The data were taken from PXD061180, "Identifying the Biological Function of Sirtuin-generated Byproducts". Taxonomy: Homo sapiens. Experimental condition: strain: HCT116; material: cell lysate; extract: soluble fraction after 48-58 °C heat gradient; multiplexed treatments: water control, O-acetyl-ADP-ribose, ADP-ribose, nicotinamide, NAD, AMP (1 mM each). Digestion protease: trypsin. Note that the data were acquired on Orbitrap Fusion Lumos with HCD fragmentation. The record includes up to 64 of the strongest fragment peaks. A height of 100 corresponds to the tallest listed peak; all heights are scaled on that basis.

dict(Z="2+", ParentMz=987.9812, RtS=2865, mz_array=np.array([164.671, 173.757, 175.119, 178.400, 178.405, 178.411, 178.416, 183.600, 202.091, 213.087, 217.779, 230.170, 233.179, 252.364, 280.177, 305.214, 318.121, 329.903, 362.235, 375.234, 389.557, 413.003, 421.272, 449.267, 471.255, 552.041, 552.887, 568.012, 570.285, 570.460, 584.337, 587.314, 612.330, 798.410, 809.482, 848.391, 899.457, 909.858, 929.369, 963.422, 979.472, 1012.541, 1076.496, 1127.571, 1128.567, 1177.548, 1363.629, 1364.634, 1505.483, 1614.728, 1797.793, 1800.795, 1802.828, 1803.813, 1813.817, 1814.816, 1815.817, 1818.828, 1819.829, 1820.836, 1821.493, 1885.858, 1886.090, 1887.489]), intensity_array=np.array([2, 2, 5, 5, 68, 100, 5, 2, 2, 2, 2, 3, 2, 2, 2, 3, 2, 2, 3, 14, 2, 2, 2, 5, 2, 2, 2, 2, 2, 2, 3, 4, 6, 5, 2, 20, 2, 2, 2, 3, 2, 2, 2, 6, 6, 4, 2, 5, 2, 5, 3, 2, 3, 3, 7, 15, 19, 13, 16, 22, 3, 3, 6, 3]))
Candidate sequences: {"[TMTpro]-GSYWTIDTC[Carbamidomethyl]PDISR": "very strong"}
Mods: a TMTpro tag on the N-terminus and carbamidomethylation on C9
Calculated monoisotopic mass: 1973.9478 Da
Precursor error: +0.0 ppm
Explained intensity: 22%
Cleavages seen: 10 of 13
From protein: Forkhead box protein J2 (FOXJ2, Q9P0K8)
Residues: 137-150
Observed mass: 1973.948 Da
Fragment annotation: 175.119 (y1), 375.234 (y3), 587.314 (y5), 848.391 (y7), 963.422 (y8), 1076.496 (y9), 1177.548 (y10), 1363.629 (y11), 362.235 (b1), 449.267 (b2), 612.330 (b3), 798.410 (b4), 899.457 (b5), 1012.541 (b6), 1127.571 (b7), 570.285 (y5-NH3), 421.272 (a2), 584.337 (a3), 979.472 (parent-NH3(2+)), 305.214 (cleaved tag), 1128.567 (b7 iso1)